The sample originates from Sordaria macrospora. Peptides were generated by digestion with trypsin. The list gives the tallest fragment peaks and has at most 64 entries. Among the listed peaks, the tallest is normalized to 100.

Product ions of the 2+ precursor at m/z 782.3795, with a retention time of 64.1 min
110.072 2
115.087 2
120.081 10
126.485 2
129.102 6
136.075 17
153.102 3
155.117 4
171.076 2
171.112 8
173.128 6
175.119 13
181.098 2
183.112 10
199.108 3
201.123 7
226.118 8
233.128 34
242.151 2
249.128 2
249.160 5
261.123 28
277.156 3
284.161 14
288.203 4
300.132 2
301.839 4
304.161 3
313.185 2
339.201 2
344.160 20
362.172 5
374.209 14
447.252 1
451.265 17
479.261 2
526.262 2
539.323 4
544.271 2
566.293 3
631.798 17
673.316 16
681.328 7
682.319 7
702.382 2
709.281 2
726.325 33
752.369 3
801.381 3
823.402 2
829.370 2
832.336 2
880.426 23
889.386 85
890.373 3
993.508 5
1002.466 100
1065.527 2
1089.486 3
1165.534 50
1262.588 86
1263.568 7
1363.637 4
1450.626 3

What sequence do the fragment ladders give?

For the precursor at m/z 782.3795 in charge state 2+, the neutral mass is 1562.744 Da.

y ions, from the C-terminus, starting at water plus a proton (19.018):
y1 175.119: +156.101 = R
y2 288.203: +113.084 = L/I
y3 451.265: +163.062 = Y
y4 566.293: +115.028 = D
y5 726.325: +160.032 = C(+57.02)
y6 889.386: +163.061 = Y
y7 1002.466: +113.080 = L/I
y8 1165.534: +163.068 = Y
y9 1262.588: +97.054 = P
y10 1363.637: +101.049 = T
The last y ion falls 200.11 short of MH+, which corresponds to a gap consistent with L/I + S, or T + V

Sequence with mass gaps: <gap 200.11>TPYLYC[Carbamidomethyl]DYLR. Mass does not tell L from I, so L stands for either.

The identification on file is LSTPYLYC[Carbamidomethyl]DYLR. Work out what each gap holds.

LS weighs 200.116, for the gap of 200.11.
Calculated mass 1562.744 Da; observed 1562.744 Da.

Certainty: 0.99
Fragment assignments:
136.075 Y immonium
171.112 int TP-CO
173.128 a2
175.119 y1
181.098 int TP-H2O
183.112 b2-H2O
199.108 int TP
201.123 b2
233.128 int PY-CO
249.160 int YL-CO
261.123 int PY
277.156 int YL
284.161 b3-H2O
288.203 y2
344.160 int TPY-H2O
362.172 int TPY
374.209 int PYL
451.265 y3
544.271 b5-H2O
566.293 y4
631.798 y9++
673.316 y10-H2O++
682.319 y10++
726.325 y5
889.386 y6
1002.466 y7
1165.534 y8
1262.588 y9
1363.637 y10